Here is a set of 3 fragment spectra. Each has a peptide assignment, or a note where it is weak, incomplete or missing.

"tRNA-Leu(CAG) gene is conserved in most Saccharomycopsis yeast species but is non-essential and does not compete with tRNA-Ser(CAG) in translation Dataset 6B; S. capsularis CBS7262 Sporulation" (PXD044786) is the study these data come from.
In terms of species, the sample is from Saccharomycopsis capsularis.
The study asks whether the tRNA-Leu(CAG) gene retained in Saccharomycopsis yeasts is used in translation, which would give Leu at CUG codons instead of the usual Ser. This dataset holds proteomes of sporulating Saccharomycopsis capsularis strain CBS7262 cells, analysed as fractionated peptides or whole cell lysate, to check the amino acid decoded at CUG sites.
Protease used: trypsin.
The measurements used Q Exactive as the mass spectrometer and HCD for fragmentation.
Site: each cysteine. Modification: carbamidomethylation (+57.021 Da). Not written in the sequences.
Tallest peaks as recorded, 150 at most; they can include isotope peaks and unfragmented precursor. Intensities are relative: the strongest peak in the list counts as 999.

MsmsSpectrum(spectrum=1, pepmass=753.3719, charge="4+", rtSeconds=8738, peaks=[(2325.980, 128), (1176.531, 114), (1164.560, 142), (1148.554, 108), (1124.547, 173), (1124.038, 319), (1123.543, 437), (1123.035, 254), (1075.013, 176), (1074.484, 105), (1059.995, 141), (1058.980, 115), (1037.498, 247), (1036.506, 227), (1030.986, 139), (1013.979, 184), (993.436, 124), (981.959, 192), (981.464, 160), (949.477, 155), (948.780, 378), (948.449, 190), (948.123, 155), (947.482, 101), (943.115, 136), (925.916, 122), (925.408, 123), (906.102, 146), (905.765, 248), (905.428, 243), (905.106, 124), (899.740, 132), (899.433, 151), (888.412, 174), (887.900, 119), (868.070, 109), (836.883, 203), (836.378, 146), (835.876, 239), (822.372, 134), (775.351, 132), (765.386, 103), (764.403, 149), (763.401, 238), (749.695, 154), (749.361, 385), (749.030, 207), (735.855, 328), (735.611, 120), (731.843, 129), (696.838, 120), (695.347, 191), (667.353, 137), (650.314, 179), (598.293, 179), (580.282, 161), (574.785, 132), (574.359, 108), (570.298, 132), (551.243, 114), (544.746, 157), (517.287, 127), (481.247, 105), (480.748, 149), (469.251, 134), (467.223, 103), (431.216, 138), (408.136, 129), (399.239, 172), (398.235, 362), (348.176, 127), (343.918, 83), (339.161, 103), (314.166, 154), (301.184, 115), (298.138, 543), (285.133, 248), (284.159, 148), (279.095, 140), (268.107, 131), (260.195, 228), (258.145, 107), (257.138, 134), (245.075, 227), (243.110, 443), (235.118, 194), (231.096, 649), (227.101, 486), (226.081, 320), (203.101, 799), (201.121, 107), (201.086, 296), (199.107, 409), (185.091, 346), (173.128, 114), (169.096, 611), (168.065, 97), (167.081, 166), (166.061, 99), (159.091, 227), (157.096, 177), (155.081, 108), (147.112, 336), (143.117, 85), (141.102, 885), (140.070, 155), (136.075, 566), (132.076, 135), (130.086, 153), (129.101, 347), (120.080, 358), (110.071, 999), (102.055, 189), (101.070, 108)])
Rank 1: APEALFHPSVLGLESAGIDETTYNSILK and a calcium ion in place of two protons (+37.947 Da), position not fixed by the fragments
Confidence in the match: low
Marked peaks:
147.112: y1
260.195: y2
574.359: y5
731.843: y13^2
775.351: y14^2
981.464: y18^2
1030.986: y19^2
1123.035: y21^2
905.106: y25^3
948.123: y26^3
735.611: y27^4
169.096: b2
298.138: b3
129.101: y1-18
130.086: y1-17
887.900: y16-17^2
141.102: a2
284.159: int PSV
314.166: int EAL
469.251: int ALFH
695.347: int PEALFH
102.055: imm(E)
110.071: imm(H)
120.080: imm(F)
136.075: imm(Y)
948.449: y26^3 13C
948.780: y26^3 13C2
981.959: y18^2 13C
1123.543: y21^2 13C
1124.038: y21^2 13C2
1124.547: y21^2 13C3

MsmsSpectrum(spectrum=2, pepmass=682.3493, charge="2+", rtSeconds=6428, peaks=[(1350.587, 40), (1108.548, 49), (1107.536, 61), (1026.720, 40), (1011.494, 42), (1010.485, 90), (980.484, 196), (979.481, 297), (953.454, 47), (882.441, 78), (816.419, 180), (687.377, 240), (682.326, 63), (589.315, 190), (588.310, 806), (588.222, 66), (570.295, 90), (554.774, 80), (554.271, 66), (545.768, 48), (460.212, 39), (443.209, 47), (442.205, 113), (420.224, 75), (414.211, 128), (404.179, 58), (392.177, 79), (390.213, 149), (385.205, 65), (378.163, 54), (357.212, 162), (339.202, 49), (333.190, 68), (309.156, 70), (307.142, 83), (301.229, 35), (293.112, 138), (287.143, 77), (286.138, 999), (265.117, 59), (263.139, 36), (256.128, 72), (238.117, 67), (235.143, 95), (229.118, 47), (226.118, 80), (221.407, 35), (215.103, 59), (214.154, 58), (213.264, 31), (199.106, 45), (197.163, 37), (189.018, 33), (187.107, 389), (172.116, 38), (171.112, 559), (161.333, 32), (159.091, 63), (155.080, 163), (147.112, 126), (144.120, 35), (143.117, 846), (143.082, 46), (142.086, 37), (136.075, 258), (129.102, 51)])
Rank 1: GLN[+0.9840]VYEVPTGWK
Confidence in the match: fairly high
Marked peaks:
147.112: y1
333.190: y2
390.213: y3
588.310: y5
687.377: y6
816.419: y7
979.481: y8
171.112: b2
286.138: b3
385.205: b4
129.102: y1-18
570.295: y5-18
143.117: a2
357.212: a4
187.107: int N[+0.9840]V-28
199.106: int PT
215.103: int N[+0.9840]V
229.118: int LN[+0.9840]
235.143: int VY-28
238.117: int PTG-18
256.128: int PTG
263.139: int VY
265.117: int YE-28
293.112: int YE
378.163: int N[+0.9840]VY
392.177: int VYE
442.205: int PTGW
136.075: imm(Y)
159.091: imm(W)
144.120: a2 13C
172.116: b2 13C
287.143: b3 13C
443.209: int PTGW 13C
589.315: y5 13C
980.484: y8 13C

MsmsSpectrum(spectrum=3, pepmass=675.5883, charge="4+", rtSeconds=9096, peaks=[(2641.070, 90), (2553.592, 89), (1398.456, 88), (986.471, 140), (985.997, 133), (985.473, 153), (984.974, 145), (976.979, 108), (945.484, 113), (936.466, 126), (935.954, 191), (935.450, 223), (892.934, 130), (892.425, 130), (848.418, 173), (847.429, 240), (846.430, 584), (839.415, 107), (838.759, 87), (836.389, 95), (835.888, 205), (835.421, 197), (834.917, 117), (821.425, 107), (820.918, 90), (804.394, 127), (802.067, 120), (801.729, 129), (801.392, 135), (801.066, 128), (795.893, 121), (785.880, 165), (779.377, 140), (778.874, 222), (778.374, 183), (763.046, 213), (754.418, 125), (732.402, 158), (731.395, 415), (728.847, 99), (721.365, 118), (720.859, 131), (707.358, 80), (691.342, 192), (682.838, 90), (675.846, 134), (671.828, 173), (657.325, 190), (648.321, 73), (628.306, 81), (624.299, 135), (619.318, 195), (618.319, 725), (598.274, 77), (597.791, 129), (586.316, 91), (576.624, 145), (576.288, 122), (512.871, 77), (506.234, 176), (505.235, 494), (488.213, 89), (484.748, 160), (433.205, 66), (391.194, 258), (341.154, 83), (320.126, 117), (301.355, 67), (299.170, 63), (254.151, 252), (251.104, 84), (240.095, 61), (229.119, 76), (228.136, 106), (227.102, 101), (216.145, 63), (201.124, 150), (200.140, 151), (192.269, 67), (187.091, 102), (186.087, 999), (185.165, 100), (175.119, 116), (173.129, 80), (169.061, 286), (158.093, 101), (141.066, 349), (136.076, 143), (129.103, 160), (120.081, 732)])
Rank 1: ANIDGFLVGGASLKPEFVDIINSRE with a calcium ion in place of two protons (+37.947 Da) (unlocalised)
Confidence in the match: low
Marked peaks:
391.194: y3
505.235: y4
618.319: y5
731.395: y6
846.430: y7
945.484: y8
935.450: y17^2
801.066: y22^3
838.759: y23^3
186.087: b2
299.170: b3
804.394: b16^2
984.974: b19^2
488.213: y4-17
169.061: b2-17
795.893: b16-17^2
158.093: a2
173.129: int SL-28
200.140: int NI-28
201.124: int SL
228.136: int NI
229.119: int ID
320.126: int DGF
433.205: int IDGF
120.081: imm(F)
187.091: b2 13C
506.234: y4 13C
619.318: y5 13C
732.402: y6 13C
847.429: y7 13C
935.954: y17^2 13C
985.473: b19^2 13C